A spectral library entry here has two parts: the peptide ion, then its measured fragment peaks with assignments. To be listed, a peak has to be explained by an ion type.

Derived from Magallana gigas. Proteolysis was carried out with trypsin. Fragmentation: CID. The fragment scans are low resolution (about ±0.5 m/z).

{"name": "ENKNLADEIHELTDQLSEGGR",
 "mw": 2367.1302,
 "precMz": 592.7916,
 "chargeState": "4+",
 "ms2": [[244.19, 2.1, "b2"], [289.20, 14.3, "y3"], [418.32, 17.8, "y4"], [419.29, 2.5, "y4 M+1"], [487.31, 2.3, "y5-H2O"], [505.34, 65.0, "y5"], [506.45, 7.5, "y5 M+1"], [618.44, 9.4, "y6"], [619.55, 2.0, "y6 M+1"], [622.20, 43.4, "b16+++"], [651.30, 23.6, "b17+++"], [694.25, 9.6, "b18+++"], [704.05, 8.9, "b12++"], [754.56, 7.6, "b13++"], [812.07, 12.5, "b14++"], [867.15, 15.1, "b15-H2O++"], [876.17, 100.0, "b15++"], [932.69, 22.5, "b16++"]]}
Assignment confidence: 99%